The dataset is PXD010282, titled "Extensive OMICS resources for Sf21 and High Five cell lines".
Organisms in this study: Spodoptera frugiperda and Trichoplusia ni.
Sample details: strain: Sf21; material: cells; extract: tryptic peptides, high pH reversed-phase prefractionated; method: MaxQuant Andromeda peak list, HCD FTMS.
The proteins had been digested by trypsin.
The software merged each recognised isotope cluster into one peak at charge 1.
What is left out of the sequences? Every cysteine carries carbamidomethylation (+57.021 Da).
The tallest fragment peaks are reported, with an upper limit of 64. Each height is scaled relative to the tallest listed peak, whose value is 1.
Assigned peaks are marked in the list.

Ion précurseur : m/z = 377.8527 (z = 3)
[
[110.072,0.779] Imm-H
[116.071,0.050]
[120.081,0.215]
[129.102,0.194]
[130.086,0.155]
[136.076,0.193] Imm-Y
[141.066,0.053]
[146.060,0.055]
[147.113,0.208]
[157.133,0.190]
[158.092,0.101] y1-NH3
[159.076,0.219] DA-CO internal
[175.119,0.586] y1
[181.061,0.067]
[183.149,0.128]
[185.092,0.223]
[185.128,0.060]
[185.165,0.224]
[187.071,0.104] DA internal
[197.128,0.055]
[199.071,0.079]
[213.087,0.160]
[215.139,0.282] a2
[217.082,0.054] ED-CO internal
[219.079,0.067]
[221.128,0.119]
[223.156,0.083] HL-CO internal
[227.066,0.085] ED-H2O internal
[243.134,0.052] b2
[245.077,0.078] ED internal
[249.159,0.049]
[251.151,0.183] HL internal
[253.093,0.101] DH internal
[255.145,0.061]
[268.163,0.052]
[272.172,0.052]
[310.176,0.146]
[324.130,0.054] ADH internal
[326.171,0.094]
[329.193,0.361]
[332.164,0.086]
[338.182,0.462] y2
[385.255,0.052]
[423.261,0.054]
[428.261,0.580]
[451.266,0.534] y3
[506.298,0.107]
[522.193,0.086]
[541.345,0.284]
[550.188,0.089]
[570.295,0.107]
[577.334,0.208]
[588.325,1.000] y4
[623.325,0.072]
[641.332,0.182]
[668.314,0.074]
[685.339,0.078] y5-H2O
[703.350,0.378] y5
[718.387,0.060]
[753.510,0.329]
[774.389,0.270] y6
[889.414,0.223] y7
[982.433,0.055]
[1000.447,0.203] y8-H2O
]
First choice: LEDADHLYR, firm
Error: +0.6 ppm
Share of listed intensity explained: 52%
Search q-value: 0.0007
Measured neutral mass: 1130.536 Da
Order taken from the database: L1-E2